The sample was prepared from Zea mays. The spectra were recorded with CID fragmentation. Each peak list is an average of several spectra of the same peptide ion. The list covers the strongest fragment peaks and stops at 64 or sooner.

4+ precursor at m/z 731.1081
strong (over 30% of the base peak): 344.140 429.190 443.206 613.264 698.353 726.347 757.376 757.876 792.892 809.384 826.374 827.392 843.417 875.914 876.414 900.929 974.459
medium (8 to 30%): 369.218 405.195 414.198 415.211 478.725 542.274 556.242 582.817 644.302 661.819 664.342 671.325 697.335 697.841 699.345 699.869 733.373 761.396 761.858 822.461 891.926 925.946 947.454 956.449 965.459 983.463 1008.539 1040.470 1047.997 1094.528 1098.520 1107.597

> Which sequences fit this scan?
HAFEAGITFFDTADAYGPHTNEVLLGK
Estimated probability: 0.99
Next best: none in contention

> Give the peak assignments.
b8-H2O++ 405.195 | b8++ 414.198 | b9-H2O++ 478.725 | b5+ 556.242 | y11++ 582.817 | b6+ 613.264 | y12++ 664.342 | a7+ 698.353 | a7+ M+1 699.345 | y13++ 699.869 | b7+ 726.347 | y14++ 757.376 | y14++ M+1 757.876 | y15++ 792.892 | b8-H2O+ 809.384 | b8+ 827.392 | y16++ 843.417 | y17-H2O++ 891.926 | y17++ 900.929 | y18-H2O++ 965.459 | b9+ 974.459 | y19++ 1047.997 | y20++ 1098.520 | y10+ 1107.597

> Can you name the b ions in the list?
b5, b6, b7, b8 and b9.

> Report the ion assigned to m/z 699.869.
It is y13++ at m/z 699.869: the last 13 residues (AYGPHTNEVLLGK), charge 2+.